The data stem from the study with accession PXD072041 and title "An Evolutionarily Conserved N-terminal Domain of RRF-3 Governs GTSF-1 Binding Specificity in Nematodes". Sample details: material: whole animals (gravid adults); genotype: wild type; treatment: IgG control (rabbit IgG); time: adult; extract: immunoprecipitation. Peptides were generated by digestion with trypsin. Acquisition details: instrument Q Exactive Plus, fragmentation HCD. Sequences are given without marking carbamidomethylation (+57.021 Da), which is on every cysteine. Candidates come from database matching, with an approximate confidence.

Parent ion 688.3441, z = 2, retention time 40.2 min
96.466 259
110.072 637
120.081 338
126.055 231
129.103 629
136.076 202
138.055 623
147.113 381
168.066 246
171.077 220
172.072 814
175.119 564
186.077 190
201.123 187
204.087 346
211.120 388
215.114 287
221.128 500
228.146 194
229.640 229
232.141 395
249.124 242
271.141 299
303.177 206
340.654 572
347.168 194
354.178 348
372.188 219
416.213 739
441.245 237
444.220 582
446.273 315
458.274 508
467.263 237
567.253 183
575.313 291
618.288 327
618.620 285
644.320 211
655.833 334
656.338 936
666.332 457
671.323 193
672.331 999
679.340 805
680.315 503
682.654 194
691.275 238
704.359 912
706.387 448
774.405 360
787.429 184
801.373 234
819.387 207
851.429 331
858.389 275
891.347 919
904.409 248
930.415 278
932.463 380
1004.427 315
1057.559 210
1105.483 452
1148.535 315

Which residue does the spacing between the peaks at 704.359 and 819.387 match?
The spacing comes out at 115.028. That corresponds to aspartate (D), residue mass 115.027.

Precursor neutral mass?
1374.674 Da; that is (m/z − 1.00728) times 2.

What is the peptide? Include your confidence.
ARTDLDEETIGR (99%)

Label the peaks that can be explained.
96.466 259 none
110.072 637 none
120.081 338 none
126.055 231 none
129.103 629 none
136.076 202 none
138.055 623 none
147.113 381 none
168.066 246 none
171.077 220 none
172.072 814 none
175.119 564 y1
186.077 190 none
201.123 187 none
204.087 346 none
211.120 388 b2-NH3
215.114 287 y2-NH3
221.128 500 none
228.146 194 b2
229.640 229 none
232.141 395 y2
249.124 242 none
271.141 299 none
303.177 206 none
340.654 572 none
347.168 194 none
354.178 348 none
372.188 219 none
416.213 739 none
441.245 237 none
444.220 582 b4
446.273 315 y4
458.274 508 none
467.263 237 none
567.253 183 none
575.313 291 y5
618.288 327 none
618.620 285 none
644.320 211 y11-NH3++
655.833 334 none
656.338 936 none
666.332 457 none
671.323 193 none
672.331 999 b6
679.340 805 precursor-H2O++
680.315 503 none
682.654 194 none
691.275 238 none
704.359 912 y6
706.387 448 none
774.405 360 none
787.429 184 none
801.373 234 b7
819.387 207 y7
851.429 331 none
858.389 275 none
891.347 919 none
904.409 248 none
930.415 278 b8
932.463 380 y8
1004.427 315 none
1057.559 210 none
1105.483 452 none
1148.535 315 y10